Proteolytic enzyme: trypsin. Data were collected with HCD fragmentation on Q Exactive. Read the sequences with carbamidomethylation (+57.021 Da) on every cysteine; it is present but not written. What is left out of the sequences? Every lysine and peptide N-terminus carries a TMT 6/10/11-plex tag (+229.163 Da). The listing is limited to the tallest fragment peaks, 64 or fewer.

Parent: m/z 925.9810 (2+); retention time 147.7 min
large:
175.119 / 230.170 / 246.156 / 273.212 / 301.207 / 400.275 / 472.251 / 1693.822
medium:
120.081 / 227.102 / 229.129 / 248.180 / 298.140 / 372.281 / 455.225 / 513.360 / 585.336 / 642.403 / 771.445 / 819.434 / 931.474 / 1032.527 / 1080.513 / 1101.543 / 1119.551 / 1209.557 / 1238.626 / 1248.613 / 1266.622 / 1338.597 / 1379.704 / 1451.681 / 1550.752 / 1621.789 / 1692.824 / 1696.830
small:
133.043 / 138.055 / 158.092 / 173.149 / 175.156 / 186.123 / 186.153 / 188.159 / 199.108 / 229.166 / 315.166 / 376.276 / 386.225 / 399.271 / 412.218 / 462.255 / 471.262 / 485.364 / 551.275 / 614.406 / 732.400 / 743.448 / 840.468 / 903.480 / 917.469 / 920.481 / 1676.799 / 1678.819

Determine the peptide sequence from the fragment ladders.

Precursor (2+) at m/z 925.9810: neutral mass 1849.947 Da.

y series, read from the C-terminus, starting from water plus a proton (19.018):
y1 175.119: +156.101 = R
y2 246.156: +71.037 = A
y4 472.251: +226.095 = possibly E + P
y5 585.336: +113.085 = L/I
y6 732.400: +147.064 = F
y7 819.434: +87.034 = S
y8 920.481: +101.047 = T
y9 1080.513: +160.032 = C(+57.02)
y10 1209.557: +129.044 = E
y11 1338.597: +129.040 = E
y12 1451.681: +113.084 = L/I
y13 1550.752: +99.071 = V
Spacing between the final y ion and MH+: 300.20 = A with the terminal +229.16

For the b series, read from the N-terminus and start from a proton (1.007):
b1 301.207: +300.200 = A with the terminal +229.16
b2 400.275: +99.068 = V
b3 513.360: +113.085 = L/I
b4 642.403: +129.043 = E
b5 771.445: +129.042 = E
b6 931.474: +160.029 = C(+57.02)
b7 1032.527: +101.053 = T
b8 1119.551: +87.024 = S
b9 1266.622: +147.071 = F
b10 1379.704: +113.082 = L/I

What the steps support is AVLEECTSFL<226.095>AR; they leave the rest open. Any L could be I.

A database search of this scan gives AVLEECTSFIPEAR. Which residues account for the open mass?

PE weighs 226.095, for the gap of 226.095.
Calculated mass 1849.945 Da; observed 1849.947 Da.

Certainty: 0.99
Ion assignments:
m/z 175.119: y1
m/z 246.156: y2
m/z 472.251: y4
m/z 585.336: y5
m/z 732.400: y6
m/z 819.434: y7
m/z 920.481: y8
m/z 1080.513: y9
m/z 1209.557: y10
m/z 1338.597: y11
m/z 1451.681: y12
m/z 1550.752: y13
m/z 301.207: b1
m/z 400.275: b2
m/z 513.360: b3
m/z 642.403: b4
m/z 771.445: b5
m/z 931.474: b6
m/z 1032.527: b7
m/z 1119.551: b8
m/z 1266.622: b9
m/z 1379.704: b10
m/z 158.092: y1-NH3
m/z 229.129: y2-NH3
m/z 455.225: y4-NH3
m/z 1101.543: b8-H2O
m/z 1248.613: b9-H2O
m/z 273.212: a1
m/z 372.281: a2
m/z 485.364: a3
m/z 614.406: a4
m/z 743.448: a5
m/z 903.480: a6
m/z 1238.626: a9
m/z 917.469: prec-NH3^2
m/z 199.108: int PE-CO
m/z 227.102: int PE
m/z 298.140: int PEA
m/z 120.081: imm F
m/z 133.043: imm C(cam)
m/z 230.170: whole tag